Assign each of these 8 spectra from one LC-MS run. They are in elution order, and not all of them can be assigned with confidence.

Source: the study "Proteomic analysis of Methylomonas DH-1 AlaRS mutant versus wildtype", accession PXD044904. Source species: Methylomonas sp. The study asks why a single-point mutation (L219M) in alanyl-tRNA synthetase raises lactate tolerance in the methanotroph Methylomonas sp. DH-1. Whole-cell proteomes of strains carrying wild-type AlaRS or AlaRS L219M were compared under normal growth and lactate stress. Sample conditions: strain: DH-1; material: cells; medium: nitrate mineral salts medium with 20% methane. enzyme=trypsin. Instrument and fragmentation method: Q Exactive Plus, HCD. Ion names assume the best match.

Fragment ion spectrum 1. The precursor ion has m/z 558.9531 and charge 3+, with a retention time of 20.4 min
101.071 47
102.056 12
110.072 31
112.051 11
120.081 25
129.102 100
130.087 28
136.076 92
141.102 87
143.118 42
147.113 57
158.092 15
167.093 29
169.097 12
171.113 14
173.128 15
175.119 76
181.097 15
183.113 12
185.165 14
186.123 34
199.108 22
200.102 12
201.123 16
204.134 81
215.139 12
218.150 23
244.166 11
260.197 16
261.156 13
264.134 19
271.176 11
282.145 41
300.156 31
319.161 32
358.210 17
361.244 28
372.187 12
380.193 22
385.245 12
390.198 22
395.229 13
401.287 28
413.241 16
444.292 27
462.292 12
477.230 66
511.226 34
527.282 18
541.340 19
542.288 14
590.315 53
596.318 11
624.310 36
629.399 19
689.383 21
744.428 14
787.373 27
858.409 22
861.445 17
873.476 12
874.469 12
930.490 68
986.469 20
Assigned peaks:
- 129.102: y1-H2O
- 136.076: imm(Y)
- 204.134: y2
- 477.230: y5
- 147.113: y1
- 590.315: y6
- 101.071: imm(Q)
- 624.310: b5
- 511.226: b4
- 186.123: y2-H2O
- 319.161: y3
- 110.072: imm(H)
- 130.087: y1-NH3
- 787.373: b6
- 858.409: b7
- 390.198: y4
- 689.383: y7
- 986.469: b8
- 372.187: y4-H2O
- 596.318: a5
Peptide call: (+57.02)-TSQHIYAQVLSADGK
Confidence: 40%
Could also be: TSQH(+57.02)IYAQVLSADGK (35%)
Precursor neutral mass: 1673.837 Da

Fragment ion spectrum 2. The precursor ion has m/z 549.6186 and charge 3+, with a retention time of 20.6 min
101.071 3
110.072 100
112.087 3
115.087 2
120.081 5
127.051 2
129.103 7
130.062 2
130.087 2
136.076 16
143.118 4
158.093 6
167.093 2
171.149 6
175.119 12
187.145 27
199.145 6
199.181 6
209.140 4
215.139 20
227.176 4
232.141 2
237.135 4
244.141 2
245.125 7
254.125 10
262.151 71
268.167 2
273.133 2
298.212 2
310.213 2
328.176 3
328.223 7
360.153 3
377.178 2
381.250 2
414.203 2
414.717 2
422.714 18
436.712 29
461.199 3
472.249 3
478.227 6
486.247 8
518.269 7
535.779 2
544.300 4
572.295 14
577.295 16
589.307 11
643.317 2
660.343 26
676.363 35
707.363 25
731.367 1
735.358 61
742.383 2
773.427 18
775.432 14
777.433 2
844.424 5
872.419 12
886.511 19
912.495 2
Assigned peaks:
- 110.072: imm(H)
- 262.151: y2
- 735.358: b5
- 676.363: y6
- 436.712: b6^2+
- 660.343: y11^2+
- 707.363: a5
- 136.076: imm(Y)
- 577.295: y5
- 572.295: b4
- 775.432: y7
- 872.419: b6
- 175.119: y1
- 486.247: b7^2+
- 245.125: y2-NH3
- 171.149: internal VV-CO
- 158.093: y1-NH3
- 199.145: internal VV
- 478.227: y4
- 120.081: imm(F)
- 844.424: a6
- 209.140: internal HV-CO
- 544.300: a4
- 237.135: internal HV
- 328.176: b2
- 461.199: y4-NH3
- 112.087: imm(R-NH3)
- 360.153: y3-NH3
- 912.495: y8
- 377.178: y3
- 244.141: y2-H2O
- 535.779: b8^2+
- 298.212: internal VVV
Peptide call: (+57.02)-NRPFYHVVVTDSR
Confidence: 70%
Precursor neutral mass: 1645.834 Da

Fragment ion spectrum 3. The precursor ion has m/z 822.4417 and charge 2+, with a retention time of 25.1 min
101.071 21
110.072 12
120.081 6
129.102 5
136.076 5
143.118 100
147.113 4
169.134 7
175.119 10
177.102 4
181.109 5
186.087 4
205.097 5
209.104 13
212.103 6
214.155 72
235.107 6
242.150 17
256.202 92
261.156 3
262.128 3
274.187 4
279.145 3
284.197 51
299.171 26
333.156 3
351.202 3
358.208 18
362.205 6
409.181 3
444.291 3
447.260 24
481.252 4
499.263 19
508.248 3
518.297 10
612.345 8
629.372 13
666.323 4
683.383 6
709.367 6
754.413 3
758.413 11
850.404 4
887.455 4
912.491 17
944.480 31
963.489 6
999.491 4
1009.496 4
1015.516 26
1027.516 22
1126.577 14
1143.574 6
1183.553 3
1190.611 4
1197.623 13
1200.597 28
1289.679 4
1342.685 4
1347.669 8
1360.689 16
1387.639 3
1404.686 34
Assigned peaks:
- 143.118: a1
- 256.202: a2
- 284.197: b2
- 447.260: b3
- 1027.516: y10
- 101.071: imm(Q)
- 499.263: y4
- 912.491: y9
- 1360.689: y13
- 1126.577: y11
- 1197.623: y12
- 110.072: imm(H)
- 518.297: b4
- 612.345: y5
- 235.107: internal YA
- 362.205: y3
- 683.383: y6
- 136.076: imm(Y)
- 129.102: y1-H2O
- 481.252: y4-H2O
- 147.113: y1
- 1342.685: y13-H2O
- 754.413: y7
Peptide call: (+57.02)-ILYAVDGTAALHSQK
Confidence: 65%
Precursor neutral mass: 1642.869 Da

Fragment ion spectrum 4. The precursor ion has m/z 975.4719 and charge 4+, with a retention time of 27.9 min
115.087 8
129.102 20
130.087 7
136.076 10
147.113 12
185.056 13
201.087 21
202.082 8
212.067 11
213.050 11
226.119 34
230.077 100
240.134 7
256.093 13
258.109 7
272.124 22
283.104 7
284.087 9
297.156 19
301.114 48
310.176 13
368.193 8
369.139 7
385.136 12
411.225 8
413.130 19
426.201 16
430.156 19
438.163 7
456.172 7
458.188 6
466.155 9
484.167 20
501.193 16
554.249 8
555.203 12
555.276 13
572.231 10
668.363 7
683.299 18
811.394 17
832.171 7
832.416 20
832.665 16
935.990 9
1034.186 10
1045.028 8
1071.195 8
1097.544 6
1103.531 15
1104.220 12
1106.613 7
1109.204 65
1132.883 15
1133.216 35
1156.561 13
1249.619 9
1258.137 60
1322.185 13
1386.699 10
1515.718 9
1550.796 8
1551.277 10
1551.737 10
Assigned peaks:
- 230.077: b2
- 1109.204: y29^3+
- 1258.137: y22^2+
- 301.114: b3
- 1133.216: y30^3+ isotope
- 226.119: internal PQ
- 272.124: internal AEA
- 201.087: internal AE
- 484.167: b5-NH3
- 129.102: y1-H2O
- 413.130: b4-NH3
- 430.156: b4
- 297.156: internal APQ
- 683.299: b13-NH3^2+
- 501.193: b5
- 426.201: internal PQAE
- 1132.883: y30^3+
- 555.276: y5
- 310.176: y2
- 1156.561: y31^3+
- 1322.185: y23^2+
- 147.113: y1
- 555.203: b6-NH3
- 212.067: b2-H2O
- 213.050: b2-NH3
- 572.231: b6
- 1034.186: y27^3+
- 136.076: imm(Y)
- 1386.699: y24^2+
- 1249.619: y22-NH3^2+
- 284.087: b3-NH3
- 935.990: y16^2+
- 202.082: a2
- 368.193: internal AAPQ
- 411.225: y3
- 1045.028: y18^2+
- 283.104: b3-H2O
- 130.087: y1-NH3
- 668.363: y6
- 1106.613: y10
- 240.134: internal AAP
- 258.109: internal EQ
- 458.188: internal AEQE
Peptide call: DNAEAAPQAEQEKPSLESMHENVERPEVLLGSTYK via the M+2 peak
Confidence: 98%
Theoretical neutral mass: 3895.8534 Da
Matched intensity: 78%
From protein: ribonucleoside-diphosphate reductase (A1356_12805, A0A291IIH1)
Precursor neutral mass: 3897.858 Da (M+2 peak)

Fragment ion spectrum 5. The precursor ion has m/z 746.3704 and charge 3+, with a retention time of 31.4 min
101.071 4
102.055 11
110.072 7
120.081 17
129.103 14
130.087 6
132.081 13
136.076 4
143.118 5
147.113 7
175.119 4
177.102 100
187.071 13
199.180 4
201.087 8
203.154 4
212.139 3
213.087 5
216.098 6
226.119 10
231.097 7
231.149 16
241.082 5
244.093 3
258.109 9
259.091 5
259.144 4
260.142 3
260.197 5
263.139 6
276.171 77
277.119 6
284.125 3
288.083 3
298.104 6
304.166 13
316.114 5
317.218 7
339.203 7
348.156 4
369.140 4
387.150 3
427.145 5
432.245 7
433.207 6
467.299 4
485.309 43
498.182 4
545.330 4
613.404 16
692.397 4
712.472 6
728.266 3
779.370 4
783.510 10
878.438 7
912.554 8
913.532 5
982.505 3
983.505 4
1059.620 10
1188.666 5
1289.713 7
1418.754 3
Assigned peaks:
- 177.102: a1
- 276.171: a2
- 485.309: y4
- 120.081: imm(F)
- 613.404: y5
- 129.103: y1-H2O
- 304.166: b2
- 187.071: internal EG
- 102.055: imm(E)
- 783.510: y7
- 226.119: internal PQ
- 1059.620: y9
- 258.109: internal GEA
- 201.087: internal EA
- 912.554: y8
- 1289.713: y11
- 147.113: y1
- 339.203: internal PQI
- 231.097: internal ET
- 298.104: internal EEG-H2O
- 433.207: b3
- 712.472: y6
- 130.087: y1-NH3
- 277.119: internal EF
- 241.082: internal EE-H2O
- 1188.666: y10
- 260.197: y2
- 316.114: internal EEG
- 213.087: internal ET-H2O
- 259.091: internal EE
- 348.156: internal FEA
- 467.299: y4-H2O
- 101.071: imm(Q)
- 1418.754: y12
- 387.150: internal EGEA
Peptide call: (+57.02)-FVEEGEAETEFEAVKPQIK
Confidence: 70%
Precursor neutral mass: 2236.089 Da

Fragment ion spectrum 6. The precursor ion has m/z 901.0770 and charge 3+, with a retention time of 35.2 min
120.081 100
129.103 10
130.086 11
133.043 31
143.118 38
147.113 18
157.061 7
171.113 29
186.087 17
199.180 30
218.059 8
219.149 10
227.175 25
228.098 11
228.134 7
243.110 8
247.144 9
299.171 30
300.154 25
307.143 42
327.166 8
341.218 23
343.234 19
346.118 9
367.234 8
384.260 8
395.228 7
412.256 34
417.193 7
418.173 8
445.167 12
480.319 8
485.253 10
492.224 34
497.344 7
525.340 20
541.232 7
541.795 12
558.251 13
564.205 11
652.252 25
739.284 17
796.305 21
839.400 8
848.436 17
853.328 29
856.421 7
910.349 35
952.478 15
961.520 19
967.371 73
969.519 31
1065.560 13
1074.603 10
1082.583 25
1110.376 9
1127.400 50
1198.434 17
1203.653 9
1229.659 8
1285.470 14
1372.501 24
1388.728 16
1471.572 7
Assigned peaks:
- 120.081: imm(F)
- 967.371: y10
- 1127.400: y11
- 307.143: y2
- 910.349: y9
- 412.256: b4
- 492.224: y4
- 133.043: imm(C(cam))
- 199.180: a2
- 299.171: internal LNA
- 853.328: y8
- 652.252: y5
- 1082.583: b10
- 227.175: b2
- 1372.501: y14
- 341.218: b3
- 796.305: y7
- 525.340: b5
- 147.113: y1
- 186.087: internal NA
- 1198.434: y12
- 739.284: y6
- 952.478: b9-NH3
- 1285.470: y13
- 1065.560: b10-NH3
- 445.167: internal SDNQ
- 564.205: y11^2+
- 130.086: y1-NH3
- 219.149: internal FV-CO
- 129.103: y1-H2O
- 247.144: internal FV
- 346.118: internal C(+57.02)GQ
- 1110.376: y11-NH3
- 418.173: y3-NH3
- 384.260: a4
- 1229.659: b11
- 243.110: internal NQ
- 218.059: internal C(+57.02)G
- 1471.572: y15
- 395.228: b4-NH3
- 497.344: a5
- 228.134: internal LN
- 417.193: y3-H2O
Peptide call: LLNALSDNQLFVSSAC(+57.02)GGGGSC(+57.02)GQC(+57.02)K via the M+1 peak
Confidence: 99%
Theoretical neutral mass: 2699.2102 Da
Matched intensity: 75%
From protein: Na(+)-translocating NADH-quinone reductase subunit F (nqrF, A0AA91DFC9)
Precursor neutral mass: 2700.209 Da (M+1 peak)

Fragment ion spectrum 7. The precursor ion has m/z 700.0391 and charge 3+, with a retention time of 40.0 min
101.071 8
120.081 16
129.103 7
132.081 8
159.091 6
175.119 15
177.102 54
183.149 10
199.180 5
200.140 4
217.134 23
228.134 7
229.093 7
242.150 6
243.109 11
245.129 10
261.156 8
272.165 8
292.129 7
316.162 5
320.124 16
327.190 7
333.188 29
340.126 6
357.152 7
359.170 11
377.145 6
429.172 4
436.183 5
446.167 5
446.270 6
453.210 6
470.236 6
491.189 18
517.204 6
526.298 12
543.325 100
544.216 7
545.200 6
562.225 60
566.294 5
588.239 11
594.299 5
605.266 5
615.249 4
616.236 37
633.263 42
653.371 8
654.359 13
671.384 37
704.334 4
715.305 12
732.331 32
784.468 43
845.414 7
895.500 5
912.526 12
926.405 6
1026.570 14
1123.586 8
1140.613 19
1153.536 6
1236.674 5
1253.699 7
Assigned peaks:
- 543.325: y5
- 562.225: b5
- 177.102: a1
- 784.468: y7
- 633.263: b6
- 616.236: b6-NH3
- 671.384: y6
- 732.331: b7
- 333.188: y3
- 1140.613: y10
- 491.189: b4
- 320.124: b2
- 120.081: imm(F)
- 175.119: y1
- 1026.570: y9
- 654.359: y6-NH3
- 912.526: y8
- 715.305: b7-NH3
- 526.298: y5-NH3
- 243.109: internal NQ
- 101.071: imm(Q)
- 272.165: y5^2+
- 1123.586: y10-NH3
- 653.371: y6-H2O
- 228.134: internal LN
- 357.152: internal NNQ
- 544.216: b5-H2O
- 229.093: internal NN
- 845.414: b8
- 1253.699: y11
- 292.129: a2
- 327.190: y6-H2O^2+
- 446.270: y4
- 242.150: internal QL
- 545.200: b5-NH3
- 470.236: internal LNNQ
- 377.145: b3
- 316.162: y3-NH3
- 1236.674: y11-NH3
- 605.266: a6
- 895.500: y8-NH3
- 704.334: a7
- 615.249: b6-H2O
- 200.140: internal LN-CO
Peptide call: (+57.02)-FDGNAAVILNNQLQPIGTR
Confidence: 65%
Could also be: FD(+57.02)GNAAVILNNQLQPIGTR (5%)
Precursor neutral mass: 2097.095 Da

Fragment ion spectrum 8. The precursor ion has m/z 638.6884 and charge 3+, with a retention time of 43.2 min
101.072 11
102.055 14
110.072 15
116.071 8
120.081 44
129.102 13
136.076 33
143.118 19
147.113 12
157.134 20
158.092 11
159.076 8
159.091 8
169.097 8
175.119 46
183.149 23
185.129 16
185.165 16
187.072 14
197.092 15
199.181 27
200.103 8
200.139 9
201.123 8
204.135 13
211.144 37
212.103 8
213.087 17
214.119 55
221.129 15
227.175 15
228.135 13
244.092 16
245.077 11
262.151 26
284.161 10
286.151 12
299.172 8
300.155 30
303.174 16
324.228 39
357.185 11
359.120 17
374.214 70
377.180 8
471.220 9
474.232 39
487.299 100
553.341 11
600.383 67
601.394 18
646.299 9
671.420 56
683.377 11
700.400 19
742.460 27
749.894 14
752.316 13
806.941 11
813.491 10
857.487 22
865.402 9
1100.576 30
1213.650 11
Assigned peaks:
- 487.299: y4
- 374.214: y3
- 600.383: y5
- 671.420: y6
- 214.119: b2
- 175.119: y1
- 324.228: internal PLL
- 474.232: b4
- 211.144: internal PL
- 136.076: imm(Y)
- 1100.576: y11
- 742.460: y7
- 199.181: internal LL-CO
- 183.149: internal PL-CO
- 857.487: y8
- 157.134: internal AI-CO
- 700.400: b6
- 359.120: internal GGED
- 244.092: internal GGE
- 185.129: internal AI
- 303.174: y2
- 227.175: internal LL
- 197.092: b2-NH3
- 102.055: imm(E)
- 187.072: internal GE
- 228.135: internal IGG
- 286.151: y2-NH3
- 158.092: y1-NH3
- 1213.650: y12
- 245.077: internal ED
- 101.072: imm(Q)
- 357.185: y3-NH3
- 683.377: b6-NH3
- 813.491: b7
- 377.180: b3
- 200.103: internal AQ
- 159.076: internal GE-CO
Peptide call: VNYPLLIGGEDAAILAQR via the M+1 peak
Confidence: 99%
Theoretical neutral mass: 1912.0418 Da
Matched intensity: 71%
From protein: Redoxin (A1356_22540, A0A291IH39)
Precursor neutral mass: 1913.043 Da (M+1 peak)